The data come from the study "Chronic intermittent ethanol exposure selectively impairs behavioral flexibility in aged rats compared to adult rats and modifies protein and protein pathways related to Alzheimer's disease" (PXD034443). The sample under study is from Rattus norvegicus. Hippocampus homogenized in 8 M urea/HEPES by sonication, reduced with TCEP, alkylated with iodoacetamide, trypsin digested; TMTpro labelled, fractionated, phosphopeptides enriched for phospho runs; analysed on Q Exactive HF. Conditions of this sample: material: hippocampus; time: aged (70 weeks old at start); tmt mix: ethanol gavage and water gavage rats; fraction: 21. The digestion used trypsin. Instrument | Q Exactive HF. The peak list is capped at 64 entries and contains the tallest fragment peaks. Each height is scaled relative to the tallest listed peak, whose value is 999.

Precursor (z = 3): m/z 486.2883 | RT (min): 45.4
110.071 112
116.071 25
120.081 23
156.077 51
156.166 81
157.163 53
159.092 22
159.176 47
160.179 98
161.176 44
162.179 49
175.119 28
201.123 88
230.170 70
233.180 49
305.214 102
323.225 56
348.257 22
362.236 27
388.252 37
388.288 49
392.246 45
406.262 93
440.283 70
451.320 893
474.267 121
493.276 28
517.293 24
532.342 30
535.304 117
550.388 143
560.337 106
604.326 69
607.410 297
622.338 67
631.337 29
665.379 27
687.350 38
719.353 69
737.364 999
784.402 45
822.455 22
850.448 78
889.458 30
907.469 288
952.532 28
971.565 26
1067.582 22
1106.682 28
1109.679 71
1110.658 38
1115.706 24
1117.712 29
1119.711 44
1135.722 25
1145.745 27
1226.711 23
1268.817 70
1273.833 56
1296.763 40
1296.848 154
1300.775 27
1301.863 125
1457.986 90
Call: [TMTpro]-TESDLGVK[TMTpro], 99%
Modified residues: a TMTpro tag on the N-terminus and a TMTpro tag on K8 | Elemental formula: C51[13C]14H111N11[15N]4O21 | Mass error: +0.0 ppm | Matched intensity: 57% | Bond coverage: 7 of 7 | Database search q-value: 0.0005 | Neutral mass: 1455.843 Da
Identified fragments:
110.071 112 ?
116.071 25 ?
120.081 23 ?
156.077 51 ?
156.166 81 ?
157.163 53 ?
159.092 22 ?
159.176 47 ?
160.179 98 ?
161.176 44 ?
162.179 49 ?
175.119 28 ?
201.123 88 ?
230.170 70 ?
233.180 49 ?
305.214 102 cleaved tag
323.225 56 ?
348.257 22 ?
362.236 27 ?
388.252 37 ?
388.288 49 ?
392.246 45 ?
406.262 93 b(1)
440.283 70 ?
451.320 893 y(1)
474.267 121 ?
493.276 28 ?
517.293 24 b(2)-H2O
532.342 30 ?
535.304 117 b(2)
550.388 143 y(2)
560.337 106 ?
604.326 69 b(3)-H2O
607.410 297 y(3)
622.338 67 b(3)
631.337 29 ?
665.379 27 ?
687.350 38 ?
719.353 69 b(4)-H2O
737.364 999 b(4)
784.402 45 ?
822.455 22 a(5)
850.448 78 b(5)
889.458 30 b(6)-H2O
907.469 288 b(6)
952.532 28 ?
971.565 26 ?
1067.582 22 ?
1106.682 28 ?
1109.679 71 ?
1110.658 38 ?
1115.706 24 ?
1117.712 29 ?
1119.711 44 ?
1135.722 25 ?
1145.745 27 ?
1226.711 23 ?
1268.817 70 ?
1273.833 56 ?
1296.763 40 ?
1296.848 154 ?
1300.775 27 ?
1301.863 125 ?
1457.986 90 ?